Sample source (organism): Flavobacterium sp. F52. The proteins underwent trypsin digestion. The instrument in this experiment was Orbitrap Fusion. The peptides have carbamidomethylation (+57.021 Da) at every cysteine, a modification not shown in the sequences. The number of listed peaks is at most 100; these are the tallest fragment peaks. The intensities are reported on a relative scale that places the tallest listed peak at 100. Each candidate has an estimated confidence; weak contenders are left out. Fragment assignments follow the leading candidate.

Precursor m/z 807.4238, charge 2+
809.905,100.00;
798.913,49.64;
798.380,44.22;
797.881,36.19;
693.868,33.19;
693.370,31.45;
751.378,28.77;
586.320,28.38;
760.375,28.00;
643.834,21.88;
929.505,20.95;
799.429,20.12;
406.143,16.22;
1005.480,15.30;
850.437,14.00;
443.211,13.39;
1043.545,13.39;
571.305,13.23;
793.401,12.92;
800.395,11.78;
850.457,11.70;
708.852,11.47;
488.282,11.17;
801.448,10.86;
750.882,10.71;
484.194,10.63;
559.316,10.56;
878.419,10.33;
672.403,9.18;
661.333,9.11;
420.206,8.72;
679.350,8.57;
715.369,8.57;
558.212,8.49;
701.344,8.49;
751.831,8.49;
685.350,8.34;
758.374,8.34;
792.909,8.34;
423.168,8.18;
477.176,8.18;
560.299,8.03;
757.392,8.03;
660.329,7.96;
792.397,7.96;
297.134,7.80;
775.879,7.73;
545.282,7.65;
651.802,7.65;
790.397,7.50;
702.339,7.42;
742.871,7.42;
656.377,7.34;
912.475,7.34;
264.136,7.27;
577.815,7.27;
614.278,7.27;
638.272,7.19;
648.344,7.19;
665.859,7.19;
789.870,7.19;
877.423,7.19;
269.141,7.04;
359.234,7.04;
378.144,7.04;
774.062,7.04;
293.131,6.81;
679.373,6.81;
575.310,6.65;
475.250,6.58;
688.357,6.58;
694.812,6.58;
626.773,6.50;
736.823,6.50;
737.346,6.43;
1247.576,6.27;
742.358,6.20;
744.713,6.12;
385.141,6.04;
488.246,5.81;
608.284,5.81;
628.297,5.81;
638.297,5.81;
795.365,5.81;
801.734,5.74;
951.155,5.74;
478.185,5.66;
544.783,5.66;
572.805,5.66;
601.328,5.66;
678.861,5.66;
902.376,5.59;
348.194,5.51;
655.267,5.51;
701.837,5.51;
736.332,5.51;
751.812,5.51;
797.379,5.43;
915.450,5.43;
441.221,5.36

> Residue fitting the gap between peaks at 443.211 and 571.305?
A difference of 128.094 is observed; it matches lysine (K), residue mass 128.095.

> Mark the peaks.
m/z 798.913: parent-NH3++
m/z 693.868: y12++ isotope
m/z 693.370: y12++
m/z 586.320: y10++
m/z 643.834: y11++
m/z 929.505: y8+
m/z 443.211: b4+
m/z 1043.545: y9+
m/z 571.305: b5+
m/z 488.282: y4+
m/z 801.448: y7+
m/z 750.882: y13++
m/z 559.316: y5+
m/z 672.403: y6+
m/z 685.350: b6+
m/z 912.475: y8-NH3+
m/z 577.815: y10-NH3++
m/z 359.234: y3+
m/z 742.358: y13-NH3++
m/z 628.297: b11++

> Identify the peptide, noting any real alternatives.
* IDVDKNQELAEALR | 0.99

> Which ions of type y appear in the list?
y3, y4, y5, y6, y7, y8, y9, y10, y11, y12 and y13.